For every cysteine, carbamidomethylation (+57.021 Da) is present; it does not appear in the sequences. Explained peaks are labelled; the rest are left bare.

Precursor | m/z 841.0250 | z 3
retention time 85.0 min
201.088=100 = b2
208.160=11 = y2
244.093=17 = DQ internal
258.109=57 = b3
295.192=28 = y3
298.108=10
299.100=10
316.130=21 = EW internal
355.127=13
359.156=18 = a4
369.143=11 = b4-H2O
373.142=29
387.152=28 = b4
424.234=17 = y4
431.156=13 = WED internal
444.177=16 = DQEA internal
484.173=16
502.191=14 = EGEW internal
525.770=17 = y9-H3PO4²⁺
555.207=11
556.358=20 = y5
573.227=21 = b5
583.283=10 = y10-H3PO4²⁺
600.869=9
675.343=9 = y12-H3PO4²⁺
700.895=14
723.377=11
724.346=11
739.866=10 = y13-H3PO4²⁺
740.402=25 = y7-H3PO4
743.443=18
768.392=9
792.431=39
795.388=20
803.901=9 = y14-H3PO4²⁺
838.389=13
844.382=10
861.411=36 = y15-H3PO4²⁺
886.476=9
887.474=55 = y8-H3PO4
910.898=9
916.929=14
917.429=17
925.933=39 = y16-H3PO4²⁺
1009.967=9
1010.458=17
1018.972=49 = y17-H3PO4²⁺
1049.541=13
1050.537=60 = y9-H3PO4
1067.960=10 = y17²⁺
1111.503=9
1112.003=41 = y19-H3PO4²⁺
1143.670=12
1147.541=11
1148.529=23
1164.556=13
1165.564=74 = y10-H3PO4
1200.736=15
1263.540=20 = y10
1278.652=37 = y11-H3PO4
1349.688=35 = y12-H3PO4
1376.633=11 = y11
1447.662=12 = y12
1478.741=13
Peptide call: AEGEWEDQEALDYFS[+79.9663]DK[+4.0251]ESGK[+4.0251]
Posterior probability: 0.99
Other possibilities: -
Formula: C105H142[2H]8N25O45P; Theoretical neutral mass: 2520.0457 Da; Intensity explained: 69%; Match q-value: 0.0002; From protein: Bcl-2-associated transcription factor 1 (BCLAF1, Q9NYF8); Protein's organism: Homo sapiens

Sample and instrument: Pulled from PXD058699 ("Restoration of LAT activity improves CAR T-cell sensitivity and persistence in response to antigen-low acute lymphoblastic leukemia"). The sample is from Homo sapiens. Sample conditions: strain: Jurkat (CD22BBz CAR clone) co-incubated with NALM6; material: cells; time: 15 min co-incubation; extract: phosphopeptides (TiO2 and Fe-NTA enrichment); fraction: high pH fraction 11. The peptides come from proteins digested with trypsin. Acquired on Q Exactive HF-X with HCD.